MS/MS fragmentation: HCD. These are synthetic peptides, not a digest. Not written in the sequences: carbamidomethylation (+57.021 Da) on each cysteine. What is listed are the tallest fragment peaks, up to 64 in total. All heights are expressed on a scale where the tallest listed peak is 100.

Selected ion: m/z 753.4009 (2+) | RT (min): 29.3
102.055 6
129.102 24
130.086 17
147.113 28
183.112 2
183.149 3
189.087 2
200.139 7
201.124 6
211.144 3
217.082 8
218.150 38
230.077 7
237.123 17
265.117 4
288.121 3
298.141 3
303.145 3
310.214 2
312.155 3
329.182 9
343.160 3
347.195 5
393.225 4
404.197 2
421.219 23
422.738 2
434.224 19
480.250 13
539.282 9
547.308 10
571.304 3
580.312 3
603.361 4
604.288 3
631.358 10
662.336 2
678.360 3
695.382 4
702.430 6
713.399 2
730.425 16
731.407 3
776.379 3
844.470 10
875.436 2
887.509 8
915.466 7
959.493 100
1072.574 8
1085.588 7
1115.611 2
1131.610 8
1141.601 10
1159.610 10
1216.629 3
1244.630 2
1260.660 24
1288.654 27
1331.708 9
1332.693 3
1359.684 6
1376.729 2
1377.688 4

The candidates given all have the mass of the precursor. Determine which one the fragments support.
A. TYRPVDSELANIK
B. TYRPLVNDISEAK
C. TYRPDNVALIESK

Answer: B (TYRPLVNDISEAK).

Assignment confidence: 99%
Fragment matches: 147.113 y1; 218.150 y2; 347.195 y3; 434.224 y4; 547.308 y5; 662.336 y6; 776.379 y7; 1085.588 y10; 265.117 b2; 421.219 b3; 631.358 b5; 730.425 b6; 844.470 b7; 422.738 b7++; 959.493 b8; 480.250 b8++; 1072.574 b9; 1159.610 b10; 580.312 b10++; 1288.654 b11; 1359.684 b12; 129.102 y1-H2O; 130.086 y1-NH3; 200.139 y2-H2O; 201.124 y2-NH3; 329.182 y3-H2O; 404.197 b3-NH3; 713.399 b6-NH3; 1141.601 b10-H2O; 571.304 b10-H2O++; 237.123 a2; 393.225 a3; 603.361 a5; 702.430 a6; 1131.610 a10; 1260.660 a11; 183.149 int. PL-CO; 189.087 int. SE-CO; 211.144 int. PL; 217.082 int. SE; 230.077 int. ND; 288.121 int. SEA; 310.214 int. PLV; 343.160 int. NDI; 539.282 int. PLVND; 102.055 immonium E